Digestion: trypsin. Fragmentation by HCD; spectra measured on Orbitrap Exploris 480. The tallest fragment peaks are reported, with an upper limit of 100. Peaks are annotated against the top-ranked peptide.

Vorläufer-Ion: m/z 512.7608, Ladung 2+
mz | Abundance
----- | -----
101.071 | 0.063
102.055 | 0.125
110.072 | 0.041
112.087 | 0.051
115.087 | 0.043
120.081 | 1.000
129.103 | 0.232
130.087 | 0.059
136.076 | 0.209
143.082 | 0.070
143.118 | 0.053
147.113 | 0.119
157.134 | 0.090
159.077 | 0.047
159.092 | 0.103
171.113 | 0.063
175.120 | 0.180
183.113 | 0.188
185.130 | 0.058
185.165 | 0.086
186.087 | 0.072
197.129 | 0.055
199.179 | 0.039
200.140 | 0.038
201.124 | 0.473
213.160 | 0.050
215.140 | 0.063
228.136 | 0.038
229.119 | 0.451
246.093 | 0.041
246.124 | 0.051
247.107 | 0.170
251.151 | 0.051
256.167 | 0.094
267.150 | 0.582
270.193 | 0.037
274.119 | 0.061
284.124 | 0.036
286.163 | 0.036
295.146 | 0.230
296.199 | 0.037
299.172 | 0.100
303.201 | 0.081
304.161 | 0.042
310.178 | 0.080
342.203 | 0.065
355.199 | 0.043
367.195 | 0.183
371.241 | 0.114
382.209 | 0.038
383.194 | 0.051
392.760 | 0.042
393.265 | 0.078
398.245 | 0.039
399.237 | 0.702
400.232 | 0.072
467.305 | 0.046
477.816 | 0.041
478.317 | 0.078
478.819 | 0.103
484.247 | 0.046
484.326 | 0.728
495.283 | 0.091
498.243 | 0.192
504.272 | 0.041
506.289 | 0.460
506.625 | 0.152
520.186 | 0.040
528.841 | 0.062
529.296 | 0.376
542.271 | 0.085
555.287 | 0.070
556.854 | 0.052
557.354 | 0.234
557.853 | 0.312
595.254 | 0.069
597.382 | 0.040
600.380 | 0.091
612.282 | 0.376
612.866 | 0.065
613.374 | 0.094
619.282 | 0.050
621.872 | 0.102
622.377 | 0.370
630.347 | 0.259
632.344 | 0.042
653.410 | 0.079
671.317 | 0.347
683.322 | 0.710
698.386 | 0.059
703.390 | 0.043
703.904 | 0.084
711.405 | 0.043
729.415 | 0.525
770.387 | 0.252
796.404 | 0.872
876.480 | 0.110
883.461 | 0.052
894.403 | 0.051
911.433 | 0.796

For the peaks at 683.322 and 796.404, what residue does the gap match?
The residue mass of leucine or isoleucine (L/I) is 113.084, which matches the gap of 113.082.

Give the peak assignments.
m/z 147.113: y(1) +K
m/z 310.178: y(2) +Y
m/z 367.195: y(3) +G
m/z 498.243: y(4) +M
m/z 612.282: y(5) +N
m/z 683.322: y(6) +A
m/z 796.404: y(7) +L
m/z 911.433: y(8) +D
m/z 229.119: b(2) +LD
m/z 342.203: b(3) +L
m/z 129.103: y(1)-H2O
m/z 130.087: y(1)-NH3
m/z 595.254: y(5)-NH3
m/z 894.403: y(8)-NH3
m/z 201.124: a(2)
m/z 299.172: LAN internal
m/z 136.076: immonium Y

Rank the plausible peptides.
LDLANMGYK (high, 99%)

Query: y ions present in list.
y1, y2, y3, y4, y5, y6, y7 and y8.

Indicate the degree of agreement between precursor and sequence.
The m/z calculates to 512.7602, so the error is +1.1 ppm.

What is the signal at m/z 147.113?
m/z 147.113 = y(1); the last residue (K), charge 1+.